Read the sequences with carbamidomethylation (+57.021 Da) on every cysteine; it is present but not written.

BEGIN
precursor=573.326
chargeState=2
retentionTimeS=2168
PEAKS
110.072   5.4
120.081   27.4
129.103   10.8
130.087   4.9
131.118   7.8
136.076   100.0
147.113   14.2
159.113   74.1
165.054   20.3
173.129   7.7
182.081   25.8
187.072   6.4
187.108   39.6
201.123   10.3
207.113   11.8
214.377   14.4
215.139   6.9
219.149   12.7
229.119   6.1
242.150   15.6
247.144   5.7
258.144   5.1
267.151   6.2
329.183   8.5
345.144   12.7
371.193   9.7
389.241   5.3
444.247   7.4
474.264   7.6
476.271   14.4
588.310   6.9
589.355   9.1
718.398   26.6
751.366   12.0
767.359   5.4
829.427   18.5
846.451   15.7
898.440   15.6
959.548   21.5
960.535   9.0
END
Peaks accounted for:
mz,ion
147.113,y1
389.241,y3
476.271,y4
589.355,y5
718.398,y6
846.451,y7
959.548,y8
187.108,b2
129.103,y1-H2O
130.087,y1-NH3
258.144,y2-H2O
829.427,y7-NH3
159.113,a2
371.193,internal IQE
Call: SVIQEISLEK
Conf.: very strong
Alternatives: none close
PTMs: none | Calculated mass: 1144.6340 Da | Share of listed intensity explained: 42% | Bonds covered: 7 of 9 | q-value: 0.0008 | Protein: Probable ATP-dependent RNA helicase DDX60-like (DDX60L, Q5H9U9) | Protein positions: 428-437 | Taxon: Homo sapiens | Order taken from the database: S1-V2, L8-E9

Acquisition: The sample originates from Homo sapiens. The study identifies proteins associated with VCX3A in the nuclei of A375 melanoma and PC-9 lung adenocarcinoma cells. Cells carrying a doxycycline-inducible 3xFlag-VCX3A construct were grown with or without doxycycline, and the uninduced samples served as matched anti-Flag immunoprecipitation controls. Conditions of this sample: material: nuclear extract; genotype: doxycycline-inducible 3xFlag-VCX3A; extract: anti-Flag immunoprecipitate. Protein digestion was performed with trypsin. Setup: Q Exactive HF, HCD.